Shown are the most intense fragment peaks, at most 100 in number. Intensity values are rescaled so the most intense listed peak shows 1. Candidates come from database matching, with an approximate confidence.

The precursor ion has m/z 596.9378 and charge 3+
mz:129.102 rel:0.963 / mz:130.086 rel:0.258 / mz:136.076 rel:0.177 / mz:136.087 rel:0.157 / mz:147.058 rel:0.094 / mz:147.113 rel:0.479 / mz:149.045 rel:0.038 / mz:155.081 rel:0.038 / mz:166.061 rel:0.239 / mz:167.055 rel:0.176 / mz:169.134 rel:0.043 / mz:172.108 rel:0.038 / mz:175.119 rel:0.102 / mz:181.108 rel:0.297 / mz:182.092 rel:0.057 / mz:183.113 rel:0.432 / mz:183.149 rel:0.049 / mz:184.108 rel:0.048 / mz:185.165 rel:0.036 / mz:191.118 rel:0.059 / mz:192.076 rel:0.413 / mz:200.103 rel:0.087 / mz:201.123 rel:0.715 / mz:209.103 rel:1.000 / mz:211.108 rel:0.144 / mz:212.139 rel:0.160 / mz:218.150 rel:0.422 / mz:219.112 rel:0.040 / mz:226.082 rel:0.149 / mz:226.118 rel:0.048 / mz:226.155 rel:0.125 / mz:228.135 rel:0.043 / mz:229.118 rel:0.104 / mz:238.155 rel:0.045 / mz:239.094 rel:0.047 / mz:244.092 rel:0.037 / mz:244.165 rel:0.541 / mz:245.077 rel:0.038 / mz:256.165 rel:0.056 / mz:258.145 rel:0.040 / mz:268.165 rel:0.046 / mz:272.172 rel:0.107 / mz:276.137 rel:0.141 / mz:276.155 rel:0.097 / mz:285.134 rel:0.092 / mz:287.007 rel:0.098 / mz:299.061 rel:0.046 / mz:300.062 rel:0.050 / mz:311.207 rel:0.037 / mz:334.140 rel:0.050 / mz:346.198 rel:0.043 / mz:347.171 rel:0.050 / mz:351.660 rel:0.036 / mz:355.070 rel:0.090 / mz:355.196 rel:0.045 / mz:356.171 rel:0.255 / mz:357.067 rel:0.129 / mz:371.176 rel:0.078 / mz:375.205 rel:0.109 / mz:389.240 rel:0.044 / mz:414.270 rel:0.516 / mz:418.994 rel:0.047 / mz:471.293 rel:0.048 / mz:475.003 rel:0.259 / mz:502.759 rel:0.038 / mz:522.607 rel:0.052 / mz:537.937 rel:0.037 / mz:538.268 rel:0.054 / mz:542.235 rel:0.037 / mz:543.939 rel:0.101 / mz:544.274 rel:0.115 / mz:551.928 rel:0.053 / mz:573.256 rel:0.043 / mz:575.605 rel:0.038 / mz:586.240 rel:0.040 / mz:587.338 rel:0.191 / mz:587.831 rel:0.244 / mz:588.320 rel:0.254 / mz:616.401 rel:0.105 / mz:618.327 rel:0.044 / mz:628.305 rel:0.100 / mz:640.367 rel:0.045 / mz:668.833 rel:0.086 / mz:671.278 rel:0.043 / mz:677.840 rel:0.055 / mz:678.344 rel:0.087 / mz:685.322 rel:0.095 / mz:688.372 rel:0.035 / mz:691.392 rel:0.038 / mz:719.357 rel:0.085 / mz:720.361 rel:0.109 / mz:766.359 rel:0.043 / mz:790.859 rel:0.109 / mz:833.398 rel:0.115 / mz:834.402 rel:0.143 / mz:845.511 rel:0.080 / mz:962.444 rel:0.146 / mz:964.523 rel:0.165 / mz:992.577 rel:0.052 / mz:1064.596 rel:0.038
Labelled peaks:
147.113,y1
244.165,y2
471.293,y4
618.327,y5
790.859,y13^2
573.256,y14^3
209.103,b2
356.171,b3
542.235,b5
671.278,b6
586.240,b10^2
129.102,y1-H2O
130.086,y1-NH3
226.155,y2-H2O
355.196,y3-NH3
691.392,y6-CH4SO
181.108,a2
575.605,precursor-CH4SO^3
334.140,int. FAD
Candidates, best first:
* AHFADESFEHM[+15.9949]VQPK | 0.99
Explained intensity: 33%; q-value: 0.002; Neutral mass: 1787.792 Da

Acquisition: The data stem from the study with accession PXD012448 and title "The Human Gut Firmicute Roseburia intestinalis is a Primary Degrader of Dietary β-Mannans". Organism: Roseburia intestinalis L1-82. Sample details: strain: L1-82; genome: PRJNA30005; medium: YCFA with 0.5% glucose; time: mid-exponential phase. The enzyme used for digestion was trypsin. Mass spectrometer: Q Exactive. Fragmentation method: HCD.